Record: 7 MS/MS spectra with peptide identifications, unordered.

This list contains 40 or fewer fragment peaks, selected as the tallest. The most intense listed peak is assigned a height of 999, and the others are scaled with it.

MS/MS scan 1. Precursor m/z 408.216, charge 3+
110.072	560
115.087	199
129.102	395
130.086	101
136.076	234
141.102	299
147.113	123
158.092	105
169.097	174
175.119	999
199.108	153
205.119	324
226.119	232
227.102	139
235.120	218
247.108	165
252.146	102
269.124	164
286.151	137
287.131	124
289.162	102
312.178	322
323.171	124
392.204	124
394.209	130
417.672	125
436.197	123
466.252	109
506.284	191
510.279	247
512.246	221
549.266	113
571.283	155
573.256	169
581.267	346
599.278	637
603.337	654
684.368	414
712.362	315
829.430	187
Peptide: APPQPEPPPHR
Conf.: 99%
Could also be: nothing close
Molecular formula: C55H83N17O15; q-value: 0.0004; Residues whose order the peaks leave open: A1-P2, P3-Q4, P5-E6
Fragment matches: immonium H = 110.072 | a2 = 141.102 | y1-NH3 = 158.092 | b2 = 169.097 | y1 = 175.119 | int. PE-CO = 199.108 | y3++ = 205.119 | int. PQ = 226.119 | int. PE = 227.102 | int. PH = 235.120 | y2 = 312.178 | int. PPQ = 323.171 | y3-NH3 = 392.204 | b4 = 394.209 | y4 = 506.284 | int. PPQPE = 549.266 | y5 = 603.337 | y7 = 829.430

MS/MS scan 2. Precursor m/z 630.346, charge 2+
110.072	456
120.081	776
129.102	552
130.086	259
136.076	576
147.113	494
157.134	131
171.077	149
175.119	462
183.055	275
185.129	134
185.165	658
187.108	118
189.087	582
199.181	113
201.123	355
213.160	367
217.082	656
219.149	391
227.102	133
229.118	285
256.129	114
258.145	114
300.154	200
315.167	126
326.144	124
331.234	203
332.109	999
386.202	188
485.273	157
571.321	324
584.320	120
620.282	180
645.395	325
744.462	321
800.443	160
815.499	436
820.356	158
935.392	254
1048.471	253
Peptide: SEDLAVSNIAIK
Conf.: 99%
Could also be: nothing close
Molecular formula: C54H94N14O20; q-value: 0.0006; Protein: Proteasome inhibitor PI31 subunit (LOC118282034, A0A2H1WYP4); Residues whose order the peaks leave open: S1-E2, S7-I9, A10-I11
Fragment matches: y1-H2O = 129.102 | y1-NH3 = 130.086 | y1 = 147.113 | a2 = 189.087 | b2 = 217.082 | int. AVS = 258.145 | int. DLA = 300.154 | int. SNI = 315.167 | y3 = 331.234 | b3 = 332.109 | int. SNIA = 386.202 | y6 = 645.395 | y7 = 744.462 | y8 = 815.499

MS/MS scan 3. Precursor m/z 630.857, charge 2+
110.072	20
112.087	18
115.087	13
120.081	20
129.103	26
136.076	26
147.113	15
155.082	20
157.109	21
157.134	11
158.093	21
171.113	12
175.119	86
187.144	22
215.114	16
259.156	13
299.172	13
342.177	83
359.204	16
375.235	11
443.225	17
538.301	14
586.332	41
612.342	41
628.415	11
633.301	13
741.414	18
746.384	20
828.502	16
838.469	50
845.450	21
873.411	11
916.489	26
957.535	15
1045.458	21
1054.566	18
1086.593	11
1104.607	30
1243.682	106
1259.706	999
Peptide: RFEAELVALGR
Conf.: 99%
Could also be: nothing close
Molecular formula: C56H93N17O16; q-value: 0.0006; Protein: Serine/threonine-protein kinase 10 isoform X1 (LOC118278555, A0A9R0F5H2); Residues whose order the peaks leave open: A4-E5, L9-G10
Fragment matches: immonium R-NH3 = 112.087 | immonium F = 120.081 | y1-H2O = 157.109 | y1-NH3 = 158.093 | y1 = 175.119 | y2-NH3 = 215.114 | y6 = 628.415 | b5 = 633.301 | b6 = 746.384 | y8 = 828.502 | b7 = 845.450 | b8 = 916.489 | y9 = 957.535 | b10 = 1086.593 | y10 = 1104.607

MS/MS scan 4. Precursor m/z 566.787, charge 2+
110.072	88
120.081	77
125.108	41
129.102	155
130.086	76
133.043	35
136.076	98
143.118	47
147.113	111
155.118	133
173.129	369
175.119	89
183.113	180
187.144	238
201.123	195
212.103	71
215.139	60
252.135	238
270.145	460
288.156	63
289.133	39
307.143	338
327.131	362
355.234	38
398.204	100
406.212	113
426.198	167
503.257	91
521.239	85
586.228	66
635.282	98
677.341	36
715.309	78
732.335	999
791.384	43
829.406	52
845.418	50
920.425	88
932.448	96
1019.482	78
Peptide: LSSLPNDVC[+57.0215]K
Conf.: 99%
Could also be: nothing close
Molecular formula: C47H81N13O17S; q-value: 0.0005; Protein: Leucine-rich repeat-containing protein 57 (LOC118262458, A0A2H1WH15); Residues whose order the peaks leave open: none
Fragment matches: y1-H2O = 129.102 | y1-NH3 = 130.086 | immonium C(cam) = 133.043 | y1 = 147.113 | a2 = 173.129 | b2-H2O = 183.113 | b2 = 201.123 | int. PN = 212.103 | b3-H2O = 270.145 | b3 = 288.156 | y2-H2O = 289.133 | y2 = 307.143 | int. PND = 327.131 | y3 = 406.212 | int. PNDV = 426.198 | y4 = 521.239 | int. PNDVC[+57.0215] = 586.228 | y5 = 635.282 | y6-NH3 = 715.309 | y6 = 732.335 | y7 = 845.418 | y8 = 932.448 | y9 = 1019.482

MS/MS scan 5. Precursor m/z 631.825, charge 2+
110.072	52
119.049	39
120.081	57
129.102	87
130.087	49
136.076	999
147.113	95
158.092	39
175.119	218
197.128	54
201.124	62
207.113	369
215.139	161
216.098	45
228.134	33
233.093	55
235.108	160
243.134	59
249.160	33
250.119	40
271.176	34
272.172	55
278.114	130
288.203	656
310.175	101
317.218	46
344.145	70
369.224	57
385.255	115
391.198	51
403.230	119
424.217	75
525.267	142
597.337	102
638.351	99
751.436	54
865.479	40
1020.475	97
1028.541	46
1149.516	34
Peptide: YAYNLLTNYK
Conf.: 99%
Could also be: nothing close
Molecular formula: C60H87N13O17; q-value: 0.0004; Protein: Uncharacterized protein LOC118276548 (LOC118276548, A0A9R0DF67); Residues whose order the peaks leave open: Y1-A2
Fragment matches: y1-H2O = 129.102 | y1-NH3 = 130.087 | immonium Y = 136.076 | y1 = 147.113 | int. LT-H2O = 197.128 | a2 = 207.113 | int. LT = 215.139 | int. TN = 216.098 | int. NL = 228.134 | b2 = 235.108 | int. YN-CO = 250.119 | int. YN = 278.114 | y2 = 310.175 | int. YNL = 391.198 | y3 = 424.217 | y4 = 525.267 | y5 = 638.351 | y6 = 751.436 | y7 = 865.479 | y8 = 1028.541

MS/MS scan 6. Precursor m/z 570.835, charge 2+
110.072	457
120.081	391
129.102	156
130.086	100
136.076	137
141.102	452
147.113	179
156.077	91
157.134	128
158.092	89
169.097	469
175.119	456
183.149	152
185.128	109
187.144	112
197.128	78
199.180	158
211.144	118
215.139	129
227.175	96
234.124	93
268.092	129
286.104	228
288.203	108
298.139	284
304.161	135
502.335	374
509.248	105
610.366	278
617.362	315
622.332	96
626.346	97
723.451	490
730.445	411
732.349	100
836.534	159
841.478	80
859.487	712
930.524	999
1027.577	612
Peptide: IPAELDTLLR
Conf.: 99%
Could also be: nothing close
Molecular formula: C51H89N13O16; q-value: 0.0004; Residues whose order the peaks leave open: T7-L8
Fragment matches: int. PA-CO = 141.102 | y1-NH3 = 158.092 | int. PA = 169.097 | y1 = 175.119 | a2 = 183.149 | int. TL-CO = 187.144 | int. TL-H2O = 197.128 | int. LL-CO = 199.180 | b2 = 211.144 | int. TL = 215.139 | int. LL = 227.175 | y2 = 288.203 | int. PAE = 298.139 | y4 = 502.335 | y5 = 617.362 | y6 = 730.445 | y7-H2O = 841.478 | y7 = 859.487 | y8 = 930.524 | y9 = 1027.577

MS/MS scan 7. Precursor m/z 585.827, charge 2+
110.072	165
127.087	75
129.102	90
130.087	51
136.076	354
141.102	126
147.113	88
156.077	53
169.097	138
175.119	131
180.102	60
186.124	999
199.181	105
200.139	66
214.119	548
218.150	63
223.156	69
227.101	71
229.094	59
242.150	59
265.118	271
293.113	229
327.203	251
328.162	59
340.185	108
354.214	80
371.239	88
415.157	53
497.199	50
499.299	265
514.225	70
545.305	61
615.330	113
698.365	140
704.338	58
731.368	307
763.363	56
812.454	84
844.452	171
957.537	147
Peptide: NVLIGENNVAK
Conf.: 99%
Could also be: nothing close
Molecular formula: C50H87N15O17; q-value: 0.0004; Residues whose order the peaks leave open: N1-V2, G5-E6, N7-V9
Fragment matches: y1-H2O = 129.102 | y1-NH3 = 130.087 | y1 = 147.113 | a2 = 186.124 | y2-H2O = 200.139 | b2 = 214.119 | y2 = 218.150 | int. NN = 229.094 | b3 = 327.203 | int. NNV = 328.162 | int. GENN = 415.157 | y5 = 545.305 | y7 = 731.368 | y8 = 844.452 | y9 = 957.537

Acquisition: Species in the dataset: Spodoptera frugiperda and Trichoplusia ni. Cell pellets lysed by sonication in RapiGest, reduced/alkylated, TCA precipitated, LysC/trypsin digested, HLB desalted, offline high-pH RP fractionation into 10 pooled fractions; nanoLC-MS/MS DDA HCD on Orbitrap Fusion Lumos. Digestion of the proteins employed trypsin. Fragments with a clear isotope pattern were recalculated as singly charged ions.